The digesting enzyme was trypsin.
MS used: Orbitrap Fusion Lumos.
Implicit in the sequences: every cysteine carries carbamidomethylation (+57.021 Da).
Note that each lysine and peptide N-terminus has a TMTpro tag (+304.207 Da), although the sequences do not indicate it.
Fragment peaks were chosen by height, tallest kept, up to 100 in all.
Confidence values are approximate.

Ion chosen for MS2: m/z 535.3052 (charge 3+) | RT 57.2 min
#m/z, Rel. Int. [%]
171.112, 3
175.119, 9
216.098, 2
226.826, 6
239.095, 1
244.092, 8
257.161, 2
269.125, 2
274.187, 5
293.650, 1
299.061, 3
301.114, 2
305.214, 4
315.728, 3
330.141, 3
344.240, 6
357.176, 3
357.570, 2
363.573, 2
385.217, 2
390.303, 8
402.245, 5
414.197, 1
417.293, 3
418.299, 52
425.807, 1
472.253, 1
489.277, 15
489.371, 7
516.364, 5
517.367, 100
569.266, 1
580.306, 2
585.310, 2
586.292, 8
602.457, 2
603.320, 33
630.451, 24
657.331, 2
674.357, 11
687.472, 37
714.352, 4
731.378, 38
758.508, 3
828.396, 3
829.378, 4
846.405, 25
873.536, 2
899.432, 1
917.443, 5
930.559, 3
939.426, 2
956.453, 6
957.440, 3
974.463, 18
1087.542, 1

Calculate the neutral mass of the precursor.
First m/z − 1.00728, then × 3: 1602.894 Da.

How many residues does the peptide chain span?
It has 13 residues.

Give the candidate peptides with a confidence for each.
1. LVIGADGANSQVR, probability 0.99

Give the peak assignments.
internal-IG 171.112
y1 175.119
internal-SQ 216.098
internal-GAD 244.092
y2-NH3 257.161
y2 274.187
y5-NH3 2+ 293.650
internal-GADG 301.114
whole tag 305.214
internal-NSQ 330.141
internal-IGAD 357.176
y3-NH3 385.217
a1 390.303
y3 402.245
b1 418.299
y4-NH3 472.253
y4 489.277
a2 489.371
b2 517.367
y5-H2O 585.310
y5-NH3 586.292
a3 602.457
y5 603.320
b3 630.451
y6-NH3 657.331
y6 674.357
b4 687.472
y7-NH3 714.352
y7 731.378
b5 758.508
y8-H2O 828.396
y8-NH3 829.378
y8 846.405
b6 873.536
y9-H2O 899.432
y9 917.443
b7 930.559
y10-H2O 956.453
y10-NH3 957.440
y10 974.463
y11 1087.542

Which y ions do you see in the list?
y1, y2, y3, y4, y5, y6, y7, y8, y9, y10 and y11.